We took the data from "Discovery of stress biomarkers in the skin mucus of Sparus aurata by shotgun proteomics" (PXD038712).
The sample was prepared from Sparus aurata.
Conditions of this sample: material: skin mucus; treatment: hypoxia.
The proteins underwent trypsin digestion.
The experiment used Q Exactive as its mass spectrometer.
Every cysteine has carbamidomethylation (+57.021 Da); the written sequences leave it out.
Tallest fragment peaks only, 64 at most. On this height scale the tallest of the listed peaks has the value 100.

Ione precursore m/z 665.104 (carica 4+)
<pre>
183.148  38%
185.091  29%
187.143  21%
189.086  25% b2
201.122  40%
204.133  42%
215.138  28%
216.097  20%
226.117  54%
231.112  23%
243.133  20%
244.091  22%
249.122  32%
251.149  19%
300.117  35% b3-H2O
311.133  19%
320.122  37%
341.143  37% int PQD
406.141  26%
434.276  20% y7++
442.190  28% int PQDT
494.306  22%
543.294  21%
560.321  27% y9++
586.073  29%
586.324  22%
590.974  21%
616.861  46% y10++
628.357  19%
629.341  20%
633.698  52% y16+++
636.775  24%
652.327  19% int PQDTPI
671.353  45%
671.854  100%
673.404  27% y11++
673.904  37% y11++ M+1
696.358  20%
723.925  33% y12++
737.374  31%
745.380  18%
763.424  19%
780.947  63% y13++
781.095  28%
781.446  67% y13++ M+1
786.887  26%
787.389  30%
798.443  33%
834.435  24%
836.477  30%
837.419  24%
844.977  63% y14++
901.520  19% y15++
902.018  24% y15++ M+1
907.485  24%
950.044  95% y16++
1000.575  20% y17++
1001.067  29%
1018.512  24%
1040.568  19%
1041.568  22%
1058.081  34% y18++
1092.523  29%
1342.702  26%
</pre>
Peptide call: STEPQDTPIQNTLLHDIVNPLRR (prob. 99%)
Modifications: none; Monoisotopic mass: 2656.3933 Da; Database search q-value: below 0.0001; Source protein: Ubiquitin carboxyl-terminal hydrolase CYLD (cyldl, A0A671XIW4)